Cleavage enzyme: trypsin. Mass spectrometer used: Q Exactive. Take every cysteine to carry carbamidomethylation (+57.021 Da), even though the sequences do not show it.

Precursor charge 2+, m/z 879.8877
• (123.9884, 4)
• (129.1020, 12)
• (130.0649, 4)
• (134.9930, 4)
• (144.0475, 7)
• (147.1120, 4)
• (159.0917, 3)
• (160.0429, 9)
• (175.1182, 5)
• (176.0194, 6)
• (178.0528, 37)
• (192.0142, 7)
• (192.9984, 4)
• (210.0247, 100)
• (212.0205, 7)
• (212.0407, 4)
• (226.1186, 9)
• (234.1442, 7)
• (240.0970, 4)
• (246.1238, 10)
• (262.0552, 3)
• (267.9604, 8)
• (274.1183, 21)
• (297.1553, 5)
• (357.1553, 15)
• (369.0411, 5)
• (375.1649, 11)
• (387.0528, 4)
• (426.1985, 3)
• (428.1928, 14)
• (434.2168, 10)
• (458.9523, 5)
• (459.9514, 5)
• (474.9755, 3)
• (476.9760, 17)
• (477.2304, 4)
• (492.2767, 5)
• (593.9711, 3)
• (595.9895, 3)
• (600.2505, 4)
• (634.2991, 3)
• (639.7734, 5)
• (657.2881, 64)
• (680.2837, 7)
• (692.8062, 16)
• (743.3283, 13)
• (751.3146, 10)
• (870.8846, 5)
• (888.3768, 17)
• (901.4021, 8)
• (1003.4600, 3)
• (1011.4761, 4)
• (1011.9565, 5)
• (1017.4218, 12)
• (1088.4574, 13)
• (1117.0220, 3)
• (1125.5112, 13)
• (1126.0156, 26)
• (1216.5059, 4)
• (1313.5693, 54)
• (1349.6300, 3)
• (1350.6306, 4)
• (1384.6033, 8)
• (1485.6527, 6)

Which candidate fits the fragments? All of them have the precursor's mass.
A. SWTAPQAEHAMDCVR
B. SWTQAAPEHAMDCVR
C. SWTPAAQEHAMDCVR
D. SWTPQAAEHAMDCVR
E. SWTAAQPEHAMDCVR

SWTAPQAEHAMDCVR, candidate A.

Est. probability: 0.99
Peak identities: 657.2881 = y11(2+); 1313.5693 = y11; 274.1183 = b2; 888.3768 = y7; 692.8062 = y12(2+); 357.1553 = b3-H2O; 428.1928 = b4-H2O; 743.3283 = y13(2+); 1088.4574 = y9; 1017.4218 = y8; 375.1649 = b3; 751.3146 = y6; 246.1238 = a2; 434.2168 = y3; 226.1186 = PQ internal; 1384.6033 = y12; 680.2837 = y5; 1485.6527 = y13; 175.1182 = y1; 297.1553 = APQ internal; 870.8846 = prec-H2O(2+); 1216.5059 = y10; 600.2505 = y10-NH3(2+); 426.1985 = PQAE internal; 159.0917 = imm W